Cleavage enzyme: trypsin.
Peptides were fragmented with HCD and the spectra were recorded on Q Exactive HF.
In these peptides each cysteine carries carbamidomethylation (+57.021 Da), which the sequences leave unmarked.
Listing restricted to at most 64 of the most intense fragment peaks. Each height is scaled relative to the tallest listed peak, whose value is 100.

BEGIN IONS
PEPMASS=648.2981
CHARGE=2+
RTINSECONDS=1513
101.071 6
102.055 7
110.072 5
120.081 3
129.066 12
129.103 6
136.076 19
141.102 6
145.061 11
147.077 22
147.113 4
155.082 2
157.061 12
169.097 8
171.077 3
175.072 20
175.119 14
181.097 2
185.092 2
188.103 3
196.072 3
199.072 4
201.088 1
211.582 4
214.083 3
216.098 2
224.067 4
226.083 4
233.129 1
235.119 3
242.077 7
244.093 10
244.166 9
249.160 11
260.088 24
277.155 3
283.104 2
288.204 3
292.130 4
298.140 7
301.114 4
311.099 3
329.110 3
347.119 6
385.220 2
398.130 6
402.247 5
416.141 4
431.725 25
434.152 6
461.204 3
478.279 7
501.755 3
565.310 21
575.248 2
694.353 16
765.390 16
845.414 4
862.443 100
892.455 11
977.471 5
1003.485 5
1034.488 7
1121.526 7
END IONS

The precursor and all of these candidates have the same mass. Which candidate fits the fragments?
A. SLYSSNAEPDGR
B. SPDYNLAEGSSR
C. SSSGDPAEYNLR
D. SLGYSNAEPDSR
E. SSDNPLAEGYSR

SSSGDPAEYNLR (C). b and y ions matched: 1 for A, 2 for B, 13 for C, 1 for D and 4 for E.

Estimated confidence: very strong, 99%
Labelled peaks: 175.119 (y1); 288.204 (y2); 402.247 (y3); 565.310 (y4); 694.353 (y5); 765.390 (y6); 862.443 (y7); 431.725 (y7^2); 977.471 (y8); 1034.488 (y9); 1121.526 (y10); 175.072 (b2); 434.152 (b5); 385.220 (y3-NH3); 845.414 (y7-NH3); 157.061 (b2-H2O); 244.093 (b3-H2O); 301.114 (b4-H2O); 416.141 (b5-H2O); 147.077 (a2); 141.102 (internal PA-CO); 145.061 (internal SG); 169.097 (internal PA); 201.088 (internal AE); 242.077 (internal SGD-H2O); 260.088 (internal SGD); 298.140 (internal PAE); 347.119 (internal SSGD); 461.204 (internal PAEY); 575.248 (internal PAEYN); 102.055 (imm(E)); 136.076 (imm(Y))